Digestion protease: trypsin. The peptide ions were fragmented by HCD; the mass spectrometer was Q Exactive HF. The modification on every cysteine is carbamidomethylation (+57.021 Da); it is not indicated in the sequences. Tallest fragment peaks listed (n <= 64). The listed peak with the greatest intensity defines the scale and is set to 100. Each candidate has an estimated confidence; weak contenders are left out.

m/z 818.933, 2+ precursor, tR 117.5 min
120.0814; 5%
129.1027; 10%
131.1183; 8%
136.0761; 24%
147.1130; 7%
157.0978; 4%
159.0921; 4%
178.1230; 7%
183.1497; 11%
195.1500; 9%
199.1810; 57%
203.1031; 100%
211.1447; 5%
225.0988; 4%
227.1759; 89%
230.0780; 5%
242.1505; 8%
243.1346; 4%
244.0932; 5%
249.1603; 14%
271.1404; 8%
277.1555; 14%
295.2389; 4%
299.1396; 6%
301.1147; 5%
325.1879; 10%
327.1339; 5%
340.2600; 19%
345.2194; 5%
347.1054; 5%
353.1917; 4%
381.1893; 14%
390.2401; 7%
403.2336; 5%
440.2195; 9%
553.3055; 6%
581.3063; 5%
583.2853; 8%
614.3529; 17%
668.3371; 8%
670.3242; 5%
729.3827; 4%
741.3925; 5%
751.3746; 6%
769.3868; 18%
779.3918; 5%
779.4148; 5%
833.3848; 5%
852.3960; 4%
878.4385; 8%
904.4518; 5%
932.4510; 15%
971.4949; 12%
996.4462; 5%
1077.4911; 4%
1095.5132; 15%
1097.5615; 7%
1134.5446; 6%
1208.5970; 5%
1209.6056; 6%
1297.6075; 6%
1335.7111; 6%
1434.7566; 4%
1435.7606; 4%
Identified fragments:
y2 203.1031
y6 583.2853
y11 1134.5446
y12 1297.6075
b2 227.1759
b3 340.2600
b13 1434.7566
a2 199.1810
int GV-28 129.1027
int GV 157.0978
int HS 225.0988
int IY-28 249.1603
int IY 277.1555
int YY-28 299.1396
int YY 327.1339
int HSGV 381.1893
int LIY 390.2401
int IYY 440.2195
int LIYY 553.3055
imm(Y) 136.0761
b13 13C 1435.7606
Suggested sequence: LLIYYTSSLHSGVPS
ID confidence: very strong
PTMs: none
Chemical formula: C76H117N17O23
Matched intensity: 58%
Cleavages seen: 5 of 14
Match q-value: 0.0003
Termini: one end was not made by the enzyme
Order not fixed by the main ion series: Y5-L9, H10-V13, P14-S15